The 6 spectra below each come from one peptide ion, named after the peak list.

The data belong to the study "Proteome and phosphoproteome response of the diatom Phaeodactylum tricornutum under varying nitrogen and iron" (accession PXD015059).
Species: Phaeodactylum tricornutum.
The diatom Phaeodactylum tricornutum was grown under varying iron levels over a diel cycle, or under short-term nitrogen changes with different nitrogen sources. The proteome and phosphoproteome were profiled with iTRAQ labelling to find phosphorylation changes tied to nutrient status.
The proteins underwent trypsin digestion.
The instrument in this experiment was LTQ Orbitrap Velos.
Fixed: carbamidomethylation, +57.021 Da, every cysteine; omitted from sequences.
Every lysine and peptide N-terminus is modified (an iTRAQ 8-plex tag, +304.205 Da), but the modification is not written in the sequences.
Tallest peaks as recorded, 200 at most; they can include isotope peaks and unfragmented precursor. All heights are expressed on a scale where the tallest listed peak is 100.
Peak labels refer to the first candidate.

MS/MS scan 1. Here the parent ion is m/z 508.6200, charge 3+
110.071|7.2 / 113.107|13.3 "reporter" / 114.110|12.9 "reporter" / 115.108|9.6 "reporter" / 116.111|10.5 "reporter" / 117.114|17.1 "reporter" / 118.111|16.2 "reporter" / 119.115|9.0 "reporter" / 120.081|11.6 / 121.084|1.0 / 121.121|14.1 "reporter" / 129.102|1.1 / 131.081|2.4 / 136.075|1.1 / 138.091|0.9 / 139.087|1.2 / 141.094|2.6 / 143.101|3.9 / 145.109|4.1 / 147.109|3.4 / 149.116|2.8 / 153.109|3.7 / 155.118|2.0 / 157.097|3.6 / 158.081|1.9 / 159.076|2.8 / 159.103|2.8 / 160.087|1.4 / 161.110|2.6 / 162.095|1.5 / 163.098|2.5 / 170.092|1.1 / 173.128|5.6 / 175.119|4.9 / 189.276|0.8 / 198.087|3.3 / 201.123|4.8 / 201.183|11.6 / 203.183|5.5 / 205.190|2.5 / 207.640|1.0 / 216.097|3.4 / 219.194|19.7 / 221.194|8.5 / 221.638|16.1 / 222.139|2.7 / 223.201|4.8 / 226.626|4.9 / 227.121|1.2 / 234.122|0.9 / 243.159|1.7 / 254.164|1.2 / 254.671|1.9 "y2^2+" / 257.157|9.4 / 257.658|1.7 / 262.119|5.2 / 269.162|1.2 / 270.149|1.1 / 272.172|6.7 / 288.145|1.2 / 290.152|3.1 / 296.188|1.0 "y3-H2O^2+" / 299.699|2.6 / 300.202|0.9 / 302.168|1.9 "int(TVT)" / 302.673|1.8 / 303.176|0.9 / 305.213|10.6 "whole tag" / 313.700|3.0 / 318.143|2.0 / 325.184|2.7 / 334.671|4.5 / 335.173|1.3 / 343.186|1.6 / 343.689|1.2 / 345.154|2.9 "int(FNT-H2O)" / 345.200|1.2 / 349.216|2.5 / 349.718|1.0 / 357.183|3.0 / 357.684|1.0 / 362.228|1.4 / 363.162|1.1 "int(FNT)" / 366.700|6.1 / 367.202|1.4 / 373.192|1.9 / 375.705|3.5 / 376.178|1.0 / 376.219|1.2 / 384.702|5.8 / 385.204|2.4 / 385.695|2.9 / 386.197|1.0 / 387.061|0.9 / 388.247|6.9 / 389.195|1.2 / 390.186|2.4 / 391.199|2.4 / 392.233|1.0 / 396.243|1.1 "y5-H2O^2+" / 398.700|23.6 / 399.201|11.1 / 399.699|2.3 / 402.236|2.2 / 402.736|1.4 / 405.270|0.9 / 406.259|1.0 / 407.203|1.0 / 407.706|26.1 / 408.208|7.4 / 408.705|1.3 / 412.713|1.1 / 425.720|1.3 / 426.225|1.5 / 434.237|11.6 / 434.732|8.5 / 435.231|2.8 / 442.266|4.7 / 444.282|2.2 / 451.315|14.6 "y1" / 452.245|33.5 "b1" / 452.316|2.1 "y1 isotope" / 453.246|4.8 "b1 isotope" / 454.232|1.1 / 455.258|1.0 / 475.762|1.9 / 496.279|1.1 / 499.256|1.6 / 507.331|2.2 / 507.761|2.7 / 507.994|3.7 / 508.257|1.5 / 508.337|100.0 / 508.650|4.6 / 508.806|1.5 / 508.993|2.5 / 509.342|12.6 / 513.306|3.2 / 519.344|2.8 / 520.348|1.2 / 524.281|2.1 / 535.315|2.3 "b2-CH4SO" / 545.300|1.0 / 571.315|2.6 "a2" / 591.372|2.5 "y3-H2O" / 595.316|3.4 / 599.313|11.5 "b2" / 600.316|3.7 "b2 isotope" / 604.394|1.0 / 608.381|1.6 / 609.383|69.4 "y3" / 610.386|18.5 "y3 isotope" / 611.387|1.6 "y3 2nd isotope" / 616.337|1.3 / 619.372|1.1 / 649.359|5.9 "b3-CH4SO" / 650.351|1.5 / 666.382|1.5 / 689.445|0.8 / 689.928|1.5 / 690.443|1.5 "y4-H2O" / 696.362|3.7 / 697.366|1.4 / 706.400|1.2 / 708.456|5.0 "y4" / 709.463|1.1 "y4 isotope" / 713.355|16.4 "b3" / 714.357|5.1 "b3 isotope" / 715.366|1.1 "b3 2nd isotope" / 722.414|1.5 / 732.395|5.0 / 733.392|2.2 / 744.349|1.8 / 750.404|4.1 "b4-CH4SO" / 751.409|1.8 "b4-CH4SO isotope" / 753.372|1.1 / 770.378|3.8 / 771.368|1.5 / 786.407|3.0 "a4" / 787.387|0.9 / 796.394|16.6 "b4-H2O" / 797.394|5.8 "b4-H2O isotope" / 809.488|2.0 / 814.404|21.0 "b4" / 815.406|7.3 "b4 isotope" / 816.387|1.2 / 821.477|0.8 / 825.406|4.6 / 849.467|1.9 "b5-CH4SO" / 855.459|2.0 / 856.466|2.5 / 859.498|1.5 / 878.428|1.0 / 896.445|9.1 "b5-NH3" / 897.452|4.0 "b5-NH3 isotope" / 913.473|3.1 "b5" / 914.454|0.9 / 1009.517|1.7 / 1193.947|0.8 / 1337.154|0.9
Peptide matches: {"M(+15.99)FNTVTGK at M+2": "99%"}
Theoretical neutral mass: 1520.8482 Da; Explained intensity: 40%; Cleavages seen: 7 of 7; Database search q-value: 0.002; Taxon: Phaeodactylum tricornutum; Neutral mass: 1522.838 Da (M+2 peak)

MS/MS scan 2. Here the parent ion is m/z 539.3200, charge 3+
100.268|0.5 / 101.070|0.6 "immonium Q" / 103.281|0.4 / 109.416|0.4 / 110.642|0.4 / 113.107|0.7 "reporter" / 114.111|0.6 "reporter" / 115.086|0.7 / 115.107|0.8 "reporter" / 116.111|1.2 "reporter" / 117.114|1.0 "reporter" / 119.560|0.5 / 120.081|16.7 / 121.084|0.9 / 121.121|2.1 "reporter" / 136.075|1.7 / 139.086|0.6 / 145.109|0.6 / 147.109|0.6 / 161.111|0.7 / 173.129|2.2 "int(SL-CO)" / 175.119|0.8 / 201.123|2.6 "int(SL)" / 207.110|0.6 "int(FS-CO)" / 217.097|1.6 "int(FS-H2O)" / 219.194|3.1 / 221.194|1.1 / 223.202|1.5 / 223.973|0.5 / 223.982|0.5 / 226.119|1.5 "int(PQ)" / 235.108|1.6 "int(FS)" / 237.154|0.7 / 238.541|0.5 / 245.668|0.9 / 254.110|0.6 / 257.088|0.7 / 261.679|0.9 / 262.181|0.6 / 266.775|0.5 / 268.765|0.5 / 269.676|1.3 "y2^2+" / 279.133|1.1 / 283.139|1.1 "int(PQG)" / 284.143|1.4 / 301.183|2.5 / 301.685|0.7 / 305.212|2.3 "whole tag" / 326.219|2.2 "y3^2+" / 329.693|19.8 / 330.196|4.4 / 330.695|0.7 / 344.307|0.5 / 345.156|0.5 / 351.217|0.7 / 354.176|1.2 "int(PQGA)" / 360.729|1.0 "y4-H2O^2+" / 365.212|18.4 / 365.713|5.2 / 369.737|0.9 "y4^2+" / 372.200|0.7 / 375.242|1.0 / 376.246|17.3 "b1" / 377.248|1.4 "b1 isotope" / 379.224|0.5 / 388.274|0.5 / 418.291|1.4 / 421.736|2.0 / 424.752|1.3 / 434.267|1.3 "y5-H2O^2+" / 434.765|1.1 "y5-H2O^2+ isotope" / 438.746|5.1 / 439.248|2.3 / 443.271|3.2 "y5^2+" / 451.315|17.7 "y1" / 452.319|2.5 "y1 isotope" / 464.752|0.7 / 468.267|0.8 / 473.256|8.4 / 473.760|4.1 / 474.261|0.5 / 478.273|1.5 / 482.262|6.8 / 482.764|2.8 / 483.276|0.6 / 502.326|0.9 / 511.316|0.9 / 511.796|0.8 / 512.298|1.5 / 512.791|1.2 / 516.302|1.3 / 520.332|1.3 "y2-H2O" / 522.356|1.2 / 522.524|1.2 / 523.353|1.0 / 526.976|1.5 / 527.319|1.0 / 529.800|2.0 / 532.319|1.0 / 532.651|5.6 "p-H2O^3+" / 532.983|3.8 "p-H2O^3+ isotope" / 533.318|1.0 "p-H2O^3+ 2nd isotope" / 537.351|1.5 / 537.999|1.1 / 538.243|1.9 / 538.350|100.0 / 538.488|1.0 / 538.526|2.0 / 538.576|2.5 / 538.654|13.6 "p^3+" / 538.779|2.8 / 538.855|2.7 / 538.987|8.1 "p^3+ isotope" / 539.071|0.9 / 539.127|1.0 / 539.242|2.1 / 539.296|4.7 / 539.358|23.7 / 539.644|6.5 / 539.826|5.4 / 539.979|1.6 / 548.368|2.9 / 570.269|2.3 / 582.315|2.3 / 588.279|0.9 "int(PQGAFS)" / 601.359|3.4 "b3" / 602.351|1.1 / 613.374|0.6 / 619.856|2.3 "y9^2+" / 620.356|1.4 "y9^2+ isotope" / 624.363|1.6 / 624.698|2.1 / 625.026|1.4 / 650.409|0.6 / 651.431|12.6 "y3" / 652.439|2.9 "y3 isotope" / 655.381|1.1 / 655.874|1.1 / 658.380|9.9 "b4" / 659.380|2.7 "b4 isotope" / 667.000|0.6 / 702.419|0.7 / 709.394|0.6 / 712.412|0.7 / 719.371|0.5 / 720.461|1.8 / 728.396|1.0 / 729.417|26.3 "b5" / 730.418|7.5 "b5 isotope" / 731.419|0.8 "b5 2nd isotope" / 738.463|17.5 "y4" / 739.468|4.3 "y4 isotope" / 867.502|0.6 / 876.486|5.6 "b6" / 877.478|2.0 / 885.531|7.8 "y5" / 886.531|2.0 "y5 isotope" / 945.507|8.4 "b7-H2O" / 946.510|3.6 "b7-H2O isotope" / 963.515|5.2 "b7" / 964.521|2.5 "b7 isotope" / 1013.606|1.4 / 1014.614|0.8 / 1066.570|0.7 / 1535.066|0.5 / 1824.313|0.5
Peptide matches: {"APQGAFSLSK at M+2": "99%"}
Theoretical neutral mass: 1612.9398 Da; Explained intensity: 41%; Cleavages seen: 8 of 9; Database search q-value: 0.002; Taxon: Phaeodactylum tricornutum; Neutral mass: 1614.938 Da (M+2 peak)

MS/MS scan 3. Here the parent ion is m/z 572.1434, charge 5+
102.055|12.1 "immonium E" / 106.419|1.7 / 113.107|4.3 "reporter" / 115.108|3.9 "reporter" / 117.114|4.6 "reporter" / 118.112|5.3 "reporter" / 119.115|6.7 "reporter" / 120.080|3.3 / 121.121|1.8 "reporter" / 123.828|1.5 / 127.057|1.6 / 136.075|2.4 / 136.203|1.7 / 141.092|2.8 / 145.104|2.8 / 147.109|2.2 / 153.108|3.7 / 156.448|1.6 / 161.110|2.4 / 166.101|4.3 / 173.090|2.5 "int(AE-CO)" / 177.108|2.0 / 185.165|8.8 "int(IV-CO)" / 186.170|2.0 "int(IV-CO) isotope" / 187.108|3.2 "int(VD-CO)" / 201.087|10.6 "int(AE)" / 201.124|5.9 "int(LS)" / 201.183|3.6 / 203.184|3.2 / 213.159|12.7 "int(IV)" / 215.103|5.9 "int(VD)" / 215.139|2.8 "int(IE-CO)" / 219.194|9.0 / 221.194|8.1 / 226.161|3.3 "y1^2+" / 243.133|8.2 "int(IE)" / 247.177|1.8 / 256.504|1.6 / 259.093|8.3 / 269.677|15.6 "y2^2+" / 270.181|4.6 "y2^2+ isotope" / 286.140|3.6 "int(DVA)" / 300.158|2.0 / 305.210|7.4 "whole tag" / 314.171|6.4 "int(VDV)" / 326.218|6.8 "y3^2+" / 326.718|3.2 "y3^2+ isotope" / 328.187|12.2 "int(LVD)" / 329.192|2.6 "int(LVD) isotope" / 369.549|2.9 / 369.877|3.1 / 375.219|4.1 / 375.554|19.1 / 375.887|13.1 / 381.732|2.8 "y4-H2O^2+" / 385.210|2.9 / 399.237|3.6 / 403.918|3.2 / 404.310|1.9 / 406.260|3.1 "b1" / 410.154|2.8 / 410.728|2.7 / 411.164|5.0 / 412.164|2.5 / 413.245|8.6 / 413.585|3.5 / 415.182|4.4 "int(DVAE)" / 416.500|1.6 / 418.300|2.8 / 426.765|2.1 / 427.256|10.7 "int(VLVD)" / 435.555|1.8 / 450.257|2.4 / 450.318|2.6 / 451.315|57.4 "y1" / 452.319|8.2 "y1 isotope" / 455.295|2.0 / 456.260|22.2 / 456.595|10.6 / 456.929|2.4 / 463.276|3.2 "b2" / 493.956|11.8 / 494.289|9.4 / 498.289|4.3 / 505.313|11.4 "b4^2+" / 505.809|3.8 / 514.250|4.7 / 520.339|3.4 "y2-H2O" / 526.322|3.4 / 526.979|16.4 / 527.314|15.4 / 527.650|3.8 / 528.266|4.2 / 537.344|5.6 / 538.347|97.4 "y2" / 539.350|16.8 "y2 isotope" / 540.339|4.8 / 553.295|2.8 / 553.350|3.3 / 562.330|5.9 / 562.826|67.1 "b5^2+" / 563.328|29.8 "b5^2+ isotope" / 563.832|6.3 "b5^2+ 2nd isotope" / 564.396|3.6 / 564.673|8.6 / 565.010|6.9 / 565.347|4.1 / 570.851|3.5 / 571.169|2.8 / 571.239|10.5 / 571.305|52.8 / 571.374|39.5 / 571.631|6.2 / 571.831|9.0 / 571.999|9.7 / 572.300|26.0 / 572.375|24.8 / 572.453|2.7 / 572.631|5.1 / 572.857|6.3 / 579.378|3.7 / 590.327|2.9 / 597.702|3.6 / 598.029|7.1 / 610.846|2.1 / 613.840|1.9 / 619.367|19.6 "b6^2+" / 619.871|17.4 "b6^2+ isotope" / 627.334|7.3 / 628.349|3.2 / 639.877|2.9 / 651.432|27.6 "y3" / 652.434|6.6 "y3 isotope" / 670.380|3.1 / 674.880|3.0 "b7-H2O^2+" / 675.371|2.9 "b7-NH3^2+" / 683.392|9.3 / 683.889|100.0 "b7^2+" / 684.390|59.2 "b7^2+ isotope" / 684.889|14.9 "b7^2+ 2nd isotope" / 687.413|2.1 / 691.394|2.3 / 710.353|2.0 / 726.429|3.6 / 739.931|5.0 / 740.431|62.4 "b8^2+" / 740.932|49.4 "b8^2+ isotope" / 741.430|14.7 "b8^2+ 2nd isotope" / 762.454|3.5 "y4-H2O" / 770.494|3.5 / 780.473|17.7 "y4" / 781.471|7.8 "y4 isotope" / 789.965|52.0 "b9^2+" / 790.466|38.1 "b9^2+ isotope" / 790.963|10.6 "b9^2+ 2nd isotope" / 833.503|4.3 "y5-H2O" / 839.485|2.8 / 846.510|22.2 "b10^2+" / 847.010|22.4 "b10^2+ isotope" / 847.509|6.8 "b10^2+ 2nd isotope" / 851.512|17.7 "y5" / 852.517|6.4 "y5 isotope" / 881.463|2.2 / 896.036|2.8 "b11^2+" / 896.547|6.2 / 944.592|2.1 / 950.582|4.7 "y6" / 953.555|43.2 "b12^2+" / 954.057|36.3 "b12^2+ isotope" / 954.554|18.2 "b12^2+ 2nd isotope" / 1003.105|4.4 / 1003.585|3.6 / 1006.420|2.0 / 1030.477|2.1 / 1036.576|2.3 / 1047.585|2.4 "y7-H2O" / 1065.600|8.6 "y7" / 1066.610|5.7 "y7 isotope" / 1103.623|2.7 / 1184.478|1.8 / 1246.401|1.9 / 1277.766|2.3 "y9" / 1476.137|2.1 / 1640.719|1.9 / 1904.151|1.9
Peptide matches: {"TGNKDIEIVLVDVAELSK at M+1": "99%"}
Theoretical neutral mass: 2854.6784 Da; Explained intensity: 66%; Cleavages seen: 16 of 17; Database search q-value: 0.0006; Taxon: Phaeodactylum tricornutum; Neutral mass: 2855.681 Da (M+1 peak)

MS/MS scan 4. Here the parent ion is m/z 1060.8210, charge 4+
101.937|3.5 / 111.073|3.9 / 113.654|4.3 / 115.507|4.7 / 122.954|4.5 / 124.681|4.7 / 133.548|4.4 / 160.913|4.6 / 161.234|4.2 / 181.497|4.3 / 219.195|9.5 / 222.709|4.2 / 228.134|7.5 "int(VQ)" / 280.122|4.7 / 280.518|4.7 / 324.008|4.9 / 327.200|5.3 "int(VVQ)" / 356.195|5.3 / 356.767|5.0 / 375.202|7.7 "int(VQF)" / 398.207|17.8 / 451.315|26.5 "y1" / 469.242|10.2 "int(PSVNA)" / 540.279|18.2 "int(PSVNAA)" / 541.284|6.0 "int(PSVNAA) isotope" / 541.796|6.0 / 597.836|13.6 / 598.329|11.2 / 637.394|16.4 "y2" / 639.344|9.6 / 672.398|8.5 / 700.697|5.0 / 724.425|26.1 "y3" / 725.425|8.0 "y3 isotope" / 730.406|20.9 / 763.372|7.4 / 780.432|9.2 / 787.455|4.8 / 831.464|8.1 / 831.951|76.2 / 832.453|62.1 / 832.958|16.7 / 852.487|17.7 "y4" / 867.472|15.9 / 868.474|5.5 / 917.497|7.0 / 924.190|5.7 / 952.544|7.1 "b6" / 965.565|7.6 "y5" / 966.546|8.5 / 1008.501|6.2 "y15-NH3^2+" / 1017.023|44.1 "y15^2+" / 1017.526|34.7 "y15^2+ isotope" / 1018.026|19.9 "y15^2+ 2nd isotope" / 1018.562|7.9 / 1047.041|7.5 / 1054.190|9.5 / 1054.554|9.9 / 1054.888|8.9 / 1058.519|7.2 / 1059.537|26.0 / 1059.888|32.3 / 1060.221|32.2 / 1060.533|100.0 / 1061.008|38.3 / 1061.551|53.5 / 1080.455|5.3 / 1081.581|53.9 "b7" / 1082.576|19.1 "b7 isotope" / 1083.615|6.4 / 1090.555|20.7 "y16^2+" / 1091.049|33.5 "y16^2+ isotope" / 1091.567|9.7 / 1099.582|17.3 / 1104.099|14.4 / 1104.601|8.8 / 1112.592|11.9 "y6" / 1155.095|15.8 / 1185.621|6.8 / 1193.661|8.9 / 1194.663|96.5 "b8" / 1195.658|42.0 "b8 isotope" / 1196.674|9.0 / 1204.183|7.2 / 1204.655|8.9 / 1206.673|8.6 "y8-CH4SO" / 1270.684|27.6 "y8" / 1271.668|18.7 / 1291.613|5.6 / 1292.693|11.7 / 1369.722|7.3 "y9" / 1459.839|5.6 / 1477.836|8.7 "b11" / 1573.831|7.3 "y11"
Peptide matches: {"LAYQTAELPSVNAAVVQFPFTNGFVSAM(+15.99)IQSWK at M+1": "85%", "none of these": "15%"}
Theoretical neutral mass: 4238.2336 Da; Explained intensity: 40%; Cleavages seen: 15 of 32; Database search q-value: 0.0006; Taxon: Phaeodactylum tricornutum; Neutral mass: 4239.255 Da (M+1 peak)

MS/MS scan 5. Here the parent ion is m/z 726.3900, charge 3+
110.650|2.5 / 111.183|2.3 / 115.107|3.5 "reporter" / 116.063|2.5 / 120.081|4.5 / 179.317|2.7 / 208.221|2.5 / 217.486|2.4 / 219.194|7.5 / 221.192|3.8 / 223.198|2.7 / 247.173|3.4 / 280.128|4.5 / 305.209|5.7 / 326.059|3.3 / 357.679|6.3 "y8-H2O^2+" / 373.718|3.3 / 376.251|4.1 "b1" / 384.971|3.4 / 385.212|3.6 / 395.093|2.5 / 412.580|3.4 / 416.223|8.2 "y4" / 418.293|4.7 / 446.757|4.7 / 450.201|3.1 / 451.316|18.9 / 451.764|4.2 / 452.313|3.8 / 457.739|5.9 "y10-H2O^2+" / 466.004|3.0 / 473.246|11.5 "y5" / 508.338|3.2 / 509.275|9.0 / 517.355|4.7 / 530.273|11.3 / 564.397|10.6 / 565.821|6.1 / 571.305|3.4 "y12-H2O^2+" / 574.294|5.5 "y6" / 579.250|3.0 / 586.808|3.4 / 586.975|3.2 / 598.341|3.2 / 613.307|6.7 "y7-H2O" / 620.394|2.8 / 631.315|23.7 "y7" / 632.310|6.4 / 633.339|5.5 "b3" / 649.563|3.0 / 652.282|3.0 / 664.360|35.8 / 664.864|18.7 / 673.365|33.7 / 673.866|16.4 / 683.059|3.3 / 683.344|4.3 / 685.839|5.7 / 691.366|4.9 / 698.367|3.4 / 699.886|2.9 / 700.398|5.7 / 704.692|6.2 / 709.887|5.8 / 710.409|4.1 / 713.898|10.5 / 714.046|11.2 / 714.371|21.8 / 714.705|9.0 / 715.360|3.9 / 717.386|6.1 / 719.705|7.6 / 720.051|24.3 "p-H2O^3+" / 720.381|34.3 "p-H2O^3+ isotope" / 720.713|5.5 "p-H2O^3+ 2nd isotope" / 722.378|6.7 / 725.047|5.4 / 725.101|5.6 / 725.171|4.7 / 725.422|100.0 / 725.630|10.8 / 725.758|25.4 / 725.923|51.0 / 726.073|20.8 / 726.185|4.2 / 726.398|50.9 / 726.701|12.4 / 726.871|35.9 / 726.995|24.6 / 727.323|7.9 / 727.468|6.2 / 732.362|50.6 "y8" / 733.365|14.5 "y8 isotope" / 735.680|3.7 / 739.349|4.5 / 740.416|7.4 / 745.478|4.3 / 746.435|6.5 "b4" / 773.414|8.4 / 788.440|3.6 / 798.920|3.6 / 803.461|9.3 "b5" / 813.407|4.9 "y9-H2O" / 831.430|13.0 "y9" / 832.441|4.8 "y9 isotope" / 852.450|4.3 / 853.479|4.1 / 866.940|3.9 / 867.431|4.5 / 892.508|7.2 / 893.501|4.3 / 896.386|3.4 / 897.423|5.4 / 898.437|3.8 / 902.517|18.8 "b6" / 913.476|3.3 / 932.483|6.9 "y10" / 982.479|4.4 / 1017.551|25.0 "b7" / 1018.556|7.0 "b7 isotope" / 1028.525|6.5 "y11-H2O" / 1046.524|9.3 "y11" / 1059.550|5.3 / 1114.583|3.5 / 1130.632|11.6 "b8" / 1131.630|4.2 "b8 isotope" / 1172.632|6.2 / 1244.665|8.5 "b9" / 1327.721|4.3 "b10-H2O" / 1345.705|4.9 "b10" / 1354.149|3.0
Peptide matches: {"AQELGVDLNTVTGTGPSGR at M+1": "99%"}
Theoretical neutral mass: 2175.1438 Da; Explained intensity: 29%; Cleavages seen: 14 of 18; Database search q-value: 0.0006; Taxon: Phaeodactylum tricornutum; Neutral mass: 2176.148 Da (M+1 peak)

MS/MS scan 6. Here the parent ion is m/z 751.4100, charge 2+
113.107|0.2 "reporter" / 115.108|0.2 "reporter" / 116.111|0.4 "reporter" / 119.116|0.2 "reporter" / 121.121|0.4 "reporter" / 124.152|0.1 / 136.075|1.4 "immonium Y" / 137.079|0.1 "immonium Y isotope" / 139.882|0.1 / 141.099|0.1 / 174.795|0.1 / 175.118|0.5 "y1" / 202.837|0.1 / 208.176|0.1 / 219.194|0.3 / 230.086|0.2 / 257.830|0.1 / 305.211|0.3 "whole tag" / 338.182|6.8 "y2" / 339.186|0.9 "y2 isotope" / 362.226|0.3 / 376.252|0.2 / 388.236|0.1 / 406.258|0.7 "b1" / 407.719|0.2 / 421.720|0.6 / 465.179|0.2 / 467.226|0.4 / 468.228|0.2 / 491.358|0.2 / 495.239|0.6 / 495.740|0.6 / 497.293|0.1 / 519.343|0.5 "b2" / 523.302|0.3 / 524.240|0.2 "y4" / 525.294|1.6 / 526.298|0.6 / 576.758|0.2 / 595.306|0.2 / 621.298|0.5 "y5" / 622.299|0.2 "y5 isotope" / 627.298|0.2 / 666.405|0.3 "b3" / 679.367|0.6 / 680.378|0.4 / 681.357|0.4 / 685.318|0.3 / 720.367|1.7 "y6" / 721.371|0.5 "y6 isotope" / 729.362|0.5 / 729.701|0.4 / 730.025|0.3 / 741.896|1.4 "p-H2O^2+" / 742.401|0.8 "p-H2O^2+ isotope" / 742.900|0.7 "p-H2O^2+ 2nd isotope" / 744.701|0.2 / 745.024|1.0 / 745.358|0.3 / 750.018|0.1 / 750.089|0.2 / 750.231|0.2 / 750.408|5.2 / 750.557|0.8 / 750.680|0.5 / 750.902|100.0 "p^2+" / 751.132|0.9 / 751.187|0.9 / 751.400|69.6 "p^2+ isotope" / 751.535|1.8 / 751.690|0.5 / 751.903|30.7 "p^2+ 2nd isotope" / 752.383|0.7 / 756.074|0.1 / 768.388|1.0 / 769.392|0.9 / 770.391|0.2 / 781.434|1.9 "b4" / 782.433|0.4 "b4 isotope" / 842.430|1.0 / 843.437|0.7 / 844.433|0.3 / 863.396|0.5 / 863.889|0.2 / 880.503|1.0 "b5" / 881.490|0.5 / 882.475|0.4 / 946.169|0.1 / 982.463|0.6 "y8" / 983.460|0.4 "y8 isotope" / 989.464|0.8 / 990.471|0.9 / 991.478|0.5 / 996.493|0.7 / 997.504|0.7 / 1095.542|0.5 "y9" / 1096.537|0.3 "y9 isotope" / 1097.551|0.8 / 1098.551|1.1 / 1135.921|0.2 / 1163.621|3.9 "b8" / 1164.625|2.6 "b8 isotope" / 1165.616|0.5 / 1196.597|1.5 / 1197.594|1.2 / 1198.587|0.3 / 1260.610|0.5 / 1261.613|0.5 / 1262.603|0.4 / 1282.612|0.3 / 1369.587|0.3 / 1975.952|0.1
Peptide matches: {"TIFDVPADYR at M+1": "99%"}
Theoretical neutral mass: 1499.7927 Da; Explained intensity: 85%; Cleavages seen: 8 of 9; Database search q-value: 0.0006; Taxon: Phaeodactylum tricornutum; Neutral mass: 1500.805 Da (M+1 peak)